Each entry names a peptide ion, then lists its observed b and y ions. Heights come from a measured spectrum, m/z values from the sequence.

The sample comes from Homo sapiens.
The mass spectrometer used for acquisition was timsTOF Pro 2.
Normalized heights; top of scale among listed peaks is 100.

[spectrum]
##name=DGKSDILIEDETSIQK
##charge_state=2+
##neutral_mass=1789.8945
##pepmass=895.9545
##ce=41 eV
388.1827 / 46.9% "b(4)", 616.2937 / 100.0% "b(6)",
842.4618 / 69.4% "b(8)", 1062.5314 / 20.4% "y(9)",
1175.6154 / 95.9% "y(10)", 1288.6995 / 22.4% "y(11)"

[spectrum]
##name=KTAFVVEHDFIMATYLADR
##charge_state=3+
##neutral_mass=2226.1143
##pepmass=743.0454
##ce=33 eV
290.1459 / 28.7% "y(2)", 301.1870 / 55.3% "b(3)",
448.2554 / 10.6% "b(4)", 456.7505 / 60.6% "b(8)^2",
474.2671 / 100.0% "y(4)", 514.2640 / 29.8% "b(9)^2",
587.7982 / 92.5% "b(10)^2", 637.3304 / 10.6% "y(5)",
644.3402 / 76.6% "b(11)^2", 709.8605 / 14.9% "b(12)^2",
738.3781 / 55.3% "y(6)", 775.4349 / 38.3% "b(7)",
809.4152 / 67.0% "y(7)", 840.9061 / 69.1% "y(14)^2",
877.4346 / 96.8% "b(15)^2", 940.4557 / 11.7% "y(8)",
999.4931 / 30.9% "y(17)^2", 1050.0170 / 11.7% "y(18)^2",
1053.5398 / 26.6% "y(9)", 1287.6732 / 47.9% "b(11)"

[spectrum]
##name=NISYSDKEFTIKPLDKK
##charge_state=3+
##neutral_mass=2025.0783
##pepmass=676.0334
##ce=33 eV
228.1343 / 14.5% "b(2)", 275.2078 / 47.4% "y(2)",
315.1663 / 67.1% "b(3)", 390.2347 / 71.0% "y(3)",
545.3370 / 59.2% "y(9)^2", 600.3715 / 38.2% "y(5)",
673.9058 / 100.0% "y(11)^2", 728.4665 / 14.5% "y(6)",
731.4192 / 36.8% "y(12)^2", 774.9352 / 52.6% "y(13)^2",
808.3835 / 52.6% "b(7)", 818.9327 / 34.2% "b(14)^2",
841.5505 / 51.3% "y(7)", 856.4669 / 71.0% "y(14)^2",
876.4462 / 38.2% "b(15)^2", 899.9829 / 43.4% "y(15)^2",
937.4261 / 79.0% "b(8)", 940.4937 / 57.9% "b(16)^2",
942.5983 / 35.5% "y(8)", 956.5250 / 13.2% "y(16)^2",
1218.7092 / 67.1% "y(10)", 1426.7213 / 14.5% "b(12)"

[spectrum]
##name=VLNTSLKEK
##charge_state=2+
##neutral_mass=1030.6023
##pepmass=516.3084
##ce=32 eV
404.2504 / 100.0% "y(3)", 517.3344 / 59.1% "y(4)",
604.3665 / 60.2% "y(5)", 705.4141 / 25.0% "y(6)",
819.4570 / 35.2% "y(7)", 932.5411 / 28.4% "y(8)"

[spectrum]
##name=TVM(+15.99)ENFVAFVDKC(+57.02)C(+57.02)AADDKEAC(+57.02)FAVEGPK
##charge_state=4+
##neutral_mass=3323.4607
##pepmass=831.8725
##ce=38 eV
201.1234 / 60.3% "b(2)", 301.1870 / 75.9% "y(3)",
348.1588 / 49.4% "b(3)", 430.2296 / 27.7% "y(4)",
529.2980 / 53.0% "y(5)", 600.3351 / 42.2% "y(6)",
618.3081 / 81.9% "y(11)^2", 675.8215 / 63.9% "y(12)^2",
738.3127 / 48.2% "b(6)", 907.4342 / 30.1% "y(8)",
908.4182 / 100.0% "b(8)", 978.4713 / 60.3% "y(9)",
1028.4503 / 12.0% "y(18)^2", 1085.9637 / 15.7% "y(19)^2",
1135.4979 / 78.3% "y(20)^2", 1209.0321 / 28.9% "y(21)^2",
1209.5242 / 30.1% "b(21)^2", 1244.5507 / 16.9% "y(22)^2",
1397.6770 / 13.3% "b(12)", 1489.1619 / 36.1% "y(26)^2",
1536.6998 / 28.9% "y(14)", 1541.1584 / 12.0% "b(27)^2"

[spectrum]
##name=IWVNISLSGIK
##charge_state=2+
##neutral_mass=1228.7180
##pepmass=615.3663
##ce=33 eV
300.1707 / 40.3% "b(2)", 404.2504 / 60.4% "y(4)",
513.2820 / 49.3% "b(4)", 517.3344 / 66.7% "y(5)",
604.3665 / 77.1% "y(6)", 626.3661 / 15.3% "b(5)",
717.4505 / 40.3% "y(7)", 831.4935 / 66.7% "y(8)",
913.5142 / 41.0% "b(8)", 930.5618 / 100.0% "y(9)",
970.5356 / 39.6% "b(9)", 1116.6411 / 14.6% "y(10)"

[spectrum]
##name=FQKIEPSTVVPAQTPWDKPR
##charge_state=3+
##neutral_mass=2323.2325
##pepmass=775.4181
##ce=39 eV
276.1343 / 53.3% "b(2)", 372.2080 / 90.7% "b(6)^2",
399.7165 / 68.0% "y(6)^2", 400.2667 / 16.0% "y(3)",
404.2292 / 52.0% "b(3)", 514.2696 / 34.7% "y(8)^2",
515.7820 / 53.3% "b(9)^2", 517.3133 / 33.3% "b(4)",
565.3162 / 80.0% "b(10)^2", 598.3146 / 30.7% "y(10)^2",
646.3559 / 13.3% "b(5)", 647.8488 / 100.0% "y(11)^2",
701.3729 / 32.0% "y(5)", 798.4257 / 28.0% "y(6)",
839.9492 / 32.0% "y(15)^2", 899.4734 / 33.3% "y(7)",
905.4803 / 14.7% "b(16)^2", 931.4883 / 72.0% "b(8)",
1025.0601 / 86.7% "y(18)^2", 1027.5320 / 30.7% "y(8)",
1030.5568 / 26.7% "b(9)", 1098.5691 / 82.7% "y(9)",
1129.6252 / 26.7% "b(10)", 1195.6218 / 72.0% "y(10)"

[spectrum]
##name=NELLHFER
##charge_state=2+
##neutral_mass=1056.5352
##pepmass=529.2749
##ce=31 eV
244.0928 / 13.5% "b(2)", 304.1616 / 14.1% "y(2)",
357.1768 / 40.1% "b(3)", 451.2299 / 40.1% "y(3)",
470.2609 / 2.9% "b(4)", 588.2889 / 100.0% "y(4)",
607.3198 / 6.1% "b(5)", 701.3729 / 78.0% "y(5)",
814.4570 / 28.4% "y(6)", 883.4308 / 16.2% "b(7)",
943.4996 / 2.7% "y(7)"

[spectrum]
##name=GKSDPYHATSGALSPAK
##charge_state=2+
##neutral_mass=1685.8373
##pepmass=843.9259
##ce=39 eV
315.2027 / 22.0% "y(3)", 388.1827 / 78.0% "b(4)",
402.2347 / 20.0% "y(4)", 785.3577 / 62.0% "b(7)",
831.4570 / 50.0% "y(9)", 902.4942 / 94.0% "y(10)",
1039.5531 / 100.0% "y(11)", 1285.6172 / 72.0% "b(13)",
1299.6692 / 90.0% "y(13)", 1372.6492 / 60.0% "b(14)"

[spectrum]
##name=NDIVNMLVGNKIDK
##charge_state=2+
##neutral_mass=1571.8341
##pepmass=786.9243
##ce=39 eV
343.1612 / 17.2% "b(3)", 442.2296 / 19.0% "b(4)",
556.2725 / 19.0% "b(5)", 674.3832 / 100.0% "y(6)",
687.3130 / 79.3% "b(6)", 800.3971 / 17.2% "b(7)",
886.5356 / 43.1% "y(8)", 1131.6190 / 22.4% "y(10)",
1343.7715 / 81.1% "y(12)"

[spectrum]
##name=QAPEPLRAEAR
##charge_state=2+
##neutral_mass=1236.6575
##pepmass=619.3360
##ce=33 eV
246.1561 / 100.0% "y(2)", 446.2358 / 51.8% "y(4)",
523.2511 / 17.9% "b(5)", 602.3369 / 87.5% "y(5)",
792.4363 / 85.7% "b(7)", 812.4737 / 100.0% "y(7)",
863.4734 / 42.8% "b(8)", 992.5160 / 17.9% "b(9)",
1038.5691 / 91.1% "y(9)", 1109.6062 / 19.6% "y(10)"